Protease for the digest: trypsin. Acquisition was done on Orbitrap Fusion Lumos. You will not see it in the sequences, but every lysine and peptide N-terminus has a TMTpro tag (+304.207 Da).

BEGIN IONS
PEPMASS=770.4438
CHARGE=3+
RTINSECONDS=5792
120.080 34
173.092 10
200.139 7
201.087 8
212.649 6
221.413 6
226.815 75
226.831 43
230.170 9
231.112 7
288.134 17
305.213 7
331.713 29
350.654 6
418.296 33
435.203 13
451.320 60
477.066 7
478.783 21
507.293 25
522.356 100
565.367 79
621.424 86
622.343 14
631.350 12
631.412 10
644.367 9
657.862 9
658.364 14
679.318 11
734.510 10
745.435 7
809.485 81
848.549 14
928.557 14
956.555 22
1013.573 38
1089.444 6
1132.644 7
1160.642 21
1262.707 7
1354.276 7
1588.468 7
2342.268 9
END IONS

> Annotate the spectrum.
* 120.080 = Imm-F
* 173.092 = int TA
* 201.087 = int AE
* 305.213 = intact tag
* 418.296 = b1
* 451.320 = y1
* 522.356 = y2
* 565.367 = b2
* 621.424 = y3
* 631.350 = y14^3
* 734.510 = y4
* 809.485 = b4
* 848.549 = y5
* 928.557 = a5
* 956.555 = b5
* 1013.573 = b6
* 1132.644 = y8-NH3
* 1160.642 = b7

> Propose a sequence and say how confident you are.
LFPFFGFTAENIVAK
Reliability: 99%
Runners-up: none close